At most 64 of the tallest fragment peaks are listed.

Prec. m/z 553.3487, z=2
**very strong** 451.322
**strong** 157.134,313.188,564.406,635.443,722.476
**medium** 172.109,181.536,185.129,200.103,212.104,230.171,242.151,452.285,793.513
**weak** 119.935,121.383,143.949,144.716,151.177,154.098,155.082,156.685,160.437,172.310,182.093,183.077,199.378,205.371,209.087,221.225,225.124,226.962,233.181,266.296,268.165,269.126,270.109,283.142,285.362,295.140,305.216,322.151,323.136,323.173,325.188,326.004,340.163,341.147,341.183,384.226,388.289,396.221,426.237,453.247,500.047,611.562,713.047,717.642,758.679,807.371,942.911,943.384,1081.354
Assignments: y1 451.322, y2 564.406, a2 157.134, y4 722.476, b3 313.188, y3 635.443, y5 793.513, b2 185.129, int(QA) 200.103, int(LQ) 242.151, y6-H2O++ 452.285, int(QA-CO) 172.109, intact tag 305.216, b5-H2O 453.247, b4 384.226
Peptide matches:
* ALQASALK[+304.2071] | 99%
PTMs: a TMTpro tag on K8; Elemental formula: C43[13C]7H89N11[15N]2O14; Share of listed intensity explained: 66%; Cleavages seen: 6 of 7; Residues whose order the peaks leave open: A1-L2

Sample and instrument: Organism: Mus musculus. The sample: strain: Ts65Dn x B6C3F1 offspring; material: cerebral cortex synaptic fraction; extract: Triton-insoluble synaptic fraction. The sample was digested using trypsin. Instrument: Orbitrap Fusion.